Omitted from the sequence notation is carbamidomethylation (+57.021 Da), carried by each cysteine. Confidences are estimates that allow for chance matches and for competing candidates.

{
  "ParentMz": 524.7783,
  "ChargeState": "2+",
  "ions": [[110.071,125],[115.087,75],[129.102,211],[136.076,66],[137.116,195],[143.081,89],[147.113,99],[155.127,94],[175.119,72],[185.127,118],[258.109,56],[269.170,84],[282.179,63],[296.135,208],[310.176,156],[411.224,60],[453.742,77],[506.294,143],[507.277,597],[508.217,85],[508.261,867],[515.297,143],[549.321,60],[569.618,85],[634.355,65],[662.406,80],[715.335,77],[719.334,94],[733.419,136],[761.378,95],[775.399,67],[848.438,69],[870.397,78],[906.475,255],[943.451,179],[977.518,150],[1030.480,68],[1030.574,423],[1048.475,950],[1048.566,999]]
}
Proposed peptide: AADEIEK[+8.0142]EK[+8.0142] [fairly high]
Mods: a heavy SILAC label on K7 and a heavy SILAC label on K9
Chemical formula: C31[13C]12H73N7[15N]4O18
Backbone bonds with an ion: 6 of 8
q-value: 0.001
Protein: Ubiquitin thioesterase otulin (OTULIN, Q96BN8)
Protein positions: 58-66
Neutral mass: 1047.542 Da
Peak identities: 115.087 = a2; 137.116 = y1-18; 143.081 = b2; 155.127 = y1; 258.109 = b3; 453.742 = y7^2+; 549.321 = y4; 662.406 = y5; 906.475 = y7; 977.518 = y8

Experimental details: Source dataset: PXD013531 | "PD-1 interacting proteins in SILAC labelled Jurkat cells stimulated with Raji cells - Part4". Material from Homo sapiens was analysed. Recorded for this sample: strain: Jurkat T cells with heavy-labelled Raji B cells; material: PD-1-OST affinity-purified complexes from cell lysate; extract: Strep-Tactin affinity purification. Cleaved with trypsin. Instrument for these spectra: Orbitrap Fusion Lumos. Note that fragments of known charge are reported as if singly charged.